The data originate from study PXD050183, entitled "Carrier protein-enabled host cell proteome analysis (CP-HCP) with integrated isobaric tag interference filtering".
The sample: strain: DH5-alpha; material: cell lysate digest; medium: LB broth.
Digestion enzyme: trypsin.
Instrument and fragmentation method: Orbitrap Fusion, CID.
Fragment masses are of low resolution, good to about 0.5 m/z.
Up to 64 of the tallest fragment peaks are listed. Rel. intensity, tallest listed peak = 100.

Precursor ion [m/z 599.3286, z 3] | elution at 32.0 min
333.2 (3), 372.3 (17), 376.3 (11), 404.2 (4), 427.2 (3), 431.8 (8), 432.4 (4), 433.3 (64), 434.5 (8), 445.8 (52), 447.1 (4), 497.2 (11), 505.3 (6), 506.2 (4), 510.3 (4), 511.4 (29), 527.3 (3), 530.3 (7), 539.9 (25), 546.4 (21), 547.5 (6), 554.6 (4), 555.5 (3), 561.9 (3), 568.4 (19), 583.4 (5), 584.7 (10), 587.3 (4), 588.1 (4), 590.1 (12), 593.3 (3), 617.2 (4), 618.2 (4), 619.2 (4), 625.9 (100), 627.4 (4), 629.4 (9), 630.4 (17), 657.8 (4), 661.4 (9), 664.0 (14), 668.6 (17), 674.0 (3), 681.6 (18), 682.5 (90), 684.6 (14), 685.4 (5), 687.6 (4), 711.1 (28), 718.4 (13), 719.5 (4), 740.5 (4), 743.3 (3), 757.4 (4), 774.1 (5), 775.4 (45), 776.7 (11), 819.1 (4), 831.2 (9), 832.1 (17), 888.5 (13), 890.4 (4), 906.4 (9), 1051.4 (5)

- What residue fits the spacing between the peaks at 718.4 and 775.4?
  Peak-to-peak difference 57.0; matches glycine (G), residue mass 57.0.

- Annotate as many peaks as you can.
  y1 (376.3), y2 (433.3), y3 (546.4), y4 (661.4), y5 (718.4), y6 (775.4), y7 (906.4), y8^2 (527.3), y9^2 (584.7), b2 (530.3), b3 (629.4), b4^2 (372.3), b5 (890.4), b5^2 (445.8), b6^2 (511.4), b7^2 (539.9), b8^2 (568.4), b9^2 (625.9), b10^2 (682.5), b11^2 (711.1), y6-H2O (757.4), y7-H2O (888.5), y2 M+1 (434.5), y3 M+1 (547.5), y5 M+1 (719.5)

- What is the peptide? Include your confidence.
  [TMT6plex]-YHVNFMGGDLGK[TMT6plex] (confidence 99%)

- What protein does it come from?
  Thiol:disulfide interchange protein DsbA (dsbA, P0AEG5), residues 78 to 89.

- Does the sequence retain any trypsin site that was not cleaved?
  No missed cleavages.

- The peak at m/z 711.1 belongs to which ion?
  m/z 711.1 is due to b11^2, that is, the first 11 residues (YHVNFMGGDLG), charge 2+.

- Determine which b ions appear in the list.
  b2, b3, b4, b5, b6, b7, b8, b9, b10 and b11.